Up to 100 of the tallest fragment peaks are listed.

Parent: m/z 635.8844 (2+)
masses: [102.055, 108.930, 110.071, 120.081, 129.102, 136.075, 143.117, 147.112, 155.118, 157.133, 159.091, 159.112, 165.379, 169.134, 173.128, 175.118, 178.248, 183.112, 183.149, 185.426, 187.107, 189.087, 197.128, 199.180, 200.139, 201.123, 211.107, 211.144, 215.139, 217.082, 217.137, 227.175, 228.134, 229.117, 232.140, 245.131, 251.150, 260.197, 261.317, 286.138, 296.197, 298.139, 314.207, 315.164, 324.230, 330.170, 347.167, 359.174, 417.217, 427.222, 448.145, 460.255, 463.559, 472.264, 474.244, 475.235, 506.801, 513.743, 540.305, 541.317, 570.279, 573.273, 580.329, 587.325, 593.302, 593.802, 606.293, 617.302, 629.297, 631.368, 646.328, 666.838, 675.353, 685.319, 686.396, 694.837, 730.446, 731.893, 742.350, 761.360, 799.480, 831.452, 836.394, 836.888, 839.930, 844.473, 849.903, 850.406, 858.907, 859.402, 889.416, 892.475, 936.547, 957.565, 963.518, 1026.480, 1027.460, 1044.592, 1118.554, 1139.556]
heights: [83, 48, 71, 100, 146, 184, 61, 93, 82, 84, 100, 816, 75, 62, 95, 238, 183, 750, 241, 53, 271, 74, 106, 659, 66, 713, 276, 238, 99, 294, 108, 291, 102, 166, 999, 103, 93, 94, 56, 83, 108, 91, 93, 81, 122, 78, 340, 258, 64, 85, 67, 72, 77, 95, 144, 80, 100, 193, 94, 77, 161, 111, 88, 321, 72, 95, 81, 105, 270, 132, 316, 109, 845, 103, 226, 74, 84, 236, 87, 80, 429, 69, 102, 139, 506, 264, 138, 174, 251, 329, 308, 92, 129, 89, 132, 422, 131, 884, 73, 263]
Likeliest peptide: ILSLNVELELK
P(correct): 0.90
Precursor error: -0.1 ppm
Matched intensity: 15%
Cleavages seen: 6 of 10
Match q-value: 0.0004
Precursor neutral mass: 1269.754 Da
Order taken from the database: N5-V6, E7-E9
Peaks accounted for:
102.055	immonium E
129.102	y1-H2O
147.112	y1
199.180	a2
227.175	b2
260.197	y2
296.197	b3-H2O
314.207	b3
631.368	y5
844.473	y7
957.565	y8
1044.592	y9

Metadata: Conditions of this sample: organism: Saccharomyces cerevisiae. Digestion of the proteins employed trypsin. Dissociation method: HCD.